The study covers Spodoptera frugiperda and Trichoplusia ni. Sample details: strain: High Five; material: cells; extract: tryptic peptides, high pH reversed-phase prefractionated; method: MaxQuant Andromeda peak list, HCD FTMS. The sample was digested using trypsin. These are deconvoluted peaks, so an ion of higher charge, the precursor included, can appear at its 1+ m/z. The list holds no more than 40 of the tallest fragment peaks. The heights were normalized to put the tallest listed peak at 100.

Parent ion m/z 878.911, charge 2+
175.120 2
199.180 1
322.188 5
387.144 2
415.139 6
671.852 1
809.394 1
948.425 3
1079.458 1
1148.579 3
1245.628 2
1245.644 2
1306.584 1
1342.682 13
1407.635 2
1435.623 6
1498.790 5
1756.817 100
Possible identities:
1. C(pyrocam)DRPPPLEMLNEFR - likely, 75%
2. none of these - long shot, 25%
Measured neutral mass: 1755.807 Da
Peak assignments:
  175.12 y1
  322.19 y2
  387.14 a3
  415.14 b3
  671.85 y11++
  809.39 y6
  948.43 b8
  1079.46 b9
  1148.58 y9
  1245.63 y10
  1306.58 b11
  1342.68 y11
  1407.64 a12
  1435.62 b12
  1498.79 y12
  1756.82 precursor